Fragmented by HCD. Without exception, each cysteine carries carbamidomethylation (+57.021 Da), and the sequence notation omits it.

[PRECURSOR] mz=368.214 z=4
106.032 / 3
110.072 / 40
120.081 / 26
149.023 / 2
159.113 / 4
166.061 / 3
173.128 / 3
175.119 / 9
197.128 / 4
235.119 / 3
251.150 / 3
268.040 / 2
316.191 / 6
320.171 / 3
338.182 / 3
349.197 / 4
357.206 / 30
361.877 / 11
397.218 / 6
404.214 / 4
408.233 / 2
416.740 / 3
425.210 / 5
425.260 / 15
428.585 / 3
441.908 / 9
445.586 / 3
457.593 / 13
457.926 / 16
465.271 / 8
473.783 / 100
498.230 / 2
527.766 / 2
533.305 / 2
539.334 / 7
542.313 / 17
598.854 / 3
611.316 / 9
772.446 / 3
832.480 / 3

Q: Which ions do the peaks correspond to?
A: 110.07 (immonium H); 159.11 (a(2)); 175.12 (y(1)); 235.12 (internal HP); 251.15 (internal IH); 316.19 (y(9)^3+); 320.17 (internal SIH-H2O); 338.18 (internal SIH); 361.88 (y(10)^3+); 408.23 (internal PPGR); 416.74 (y(8)-NH3^2+); 425.26 (y(8)^2+); 428.59 (y(12)^3+); 457.59 (y(13)^3+); 457.93 (y(13)^3+ iso1); 465.27 (y(9)-NH3^2+); 473.78 (y(9)^2+); 539.33 (y(5)); 542.31 (y(10)^2+); 598.85 (y(11)^2+); 832.48 (y(8)-NH3)

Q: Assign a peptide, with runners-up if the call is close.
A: VSSIHPPGRPPAVR
Probability correct: 0.99
Close rivals: n/a